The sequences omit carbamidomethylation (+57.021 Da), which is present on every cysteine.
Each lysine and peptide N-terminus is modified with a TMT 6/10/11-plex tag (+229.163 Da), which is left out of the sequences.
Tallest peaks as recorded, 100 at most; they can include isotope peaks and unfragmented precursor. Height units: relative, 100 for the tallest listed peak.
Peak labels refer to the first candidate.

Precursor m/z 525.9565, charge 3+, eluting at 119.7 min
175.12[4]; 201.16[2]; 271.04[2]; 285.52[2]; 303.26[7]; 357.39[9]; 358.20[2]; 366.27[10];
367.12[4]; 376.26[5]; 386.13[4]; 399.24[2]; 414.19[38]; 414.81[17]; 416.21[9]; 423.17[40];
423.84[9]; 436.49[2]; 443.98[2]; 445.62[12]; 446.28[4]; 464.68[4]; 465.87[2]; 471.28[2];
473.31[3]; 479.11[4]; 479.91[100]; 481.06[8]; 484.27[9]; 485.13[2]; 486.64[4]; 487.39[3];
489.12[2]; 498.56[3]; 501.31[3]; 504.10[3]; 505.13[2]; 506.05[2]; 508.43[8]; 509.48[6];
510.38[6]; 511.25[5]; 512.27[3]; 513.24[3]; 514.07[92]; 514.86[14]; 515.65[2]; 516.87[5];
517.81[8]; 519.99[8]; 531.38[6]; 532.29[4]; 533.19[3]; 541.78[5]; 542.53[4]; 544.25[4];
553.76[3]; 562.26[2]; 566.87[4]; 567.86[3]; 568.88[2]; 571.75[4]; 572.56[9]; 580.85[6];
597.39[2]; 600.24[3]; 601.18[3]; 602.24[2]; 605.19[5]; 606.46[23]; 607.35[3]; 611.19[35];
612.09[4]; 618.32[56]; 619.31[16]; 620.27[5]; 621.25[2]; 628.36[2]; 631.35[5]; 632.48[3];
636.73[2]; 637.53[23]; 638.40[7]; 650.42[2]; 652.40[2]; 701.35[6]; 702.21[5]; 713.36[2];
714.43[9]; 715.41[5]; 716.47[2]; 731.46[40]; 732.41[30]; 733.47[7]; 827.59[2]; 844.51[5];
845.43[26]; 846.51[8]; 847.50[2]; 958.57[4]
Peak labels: y1 +R = 175.12 | y2 +Q = 303.26 | y3 +L = 416.21 | y4 +D = 531.38 | y5 +S = 618.32 | y6 +I = 731.46 | y6^2 = 366.27 | y7 +L = 844.51 | y9^2 +ST = 516.87 | b3 +QDA = 544.25 | b4 +S = 631.35 | b6 +TL = 845.43 | b7 +I = 958.57 | b7^2 = 479.91 | b10^2 +SDL = 637.53 | y3-NH3 = 399.24 | y4-H2O = 513.24 | y6-H2O^2 = 357.39 | b6^2 or y7^2 = 423.17 | b5-H2O or y6-NH3 = 714.43 | y5 isotope = 619.31 | b4 isotope = 632.48 | b6 isotope = 846.51
Match: QDASTLISDLQR
Assignment confidence: very strong
Alternative assignments: none found
PTMs: only the fixed ones
Monoisotopic mass: 1574.8467 Da
Matched intensity: 43%
Bond coverage: 9 of 11
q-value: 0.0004
Protein: E3 ubiquitin-protein ligase TRIM22 (TRIM22, Q8IYM9)
Taxon: Homo sapiens
Residues the ladder does not order: Q1-A3

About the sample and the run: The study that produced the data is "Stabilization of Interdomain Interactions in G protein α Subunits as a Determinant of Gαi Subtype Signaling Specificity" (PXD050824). The sample is from Homo sapiens. Cleavage enzyme: trypsin. For these measurements the instrument was Orbitrap Fusion and fragmentation was done by CID. Fragment masses are of low resolution, good to about 0.5 m/z.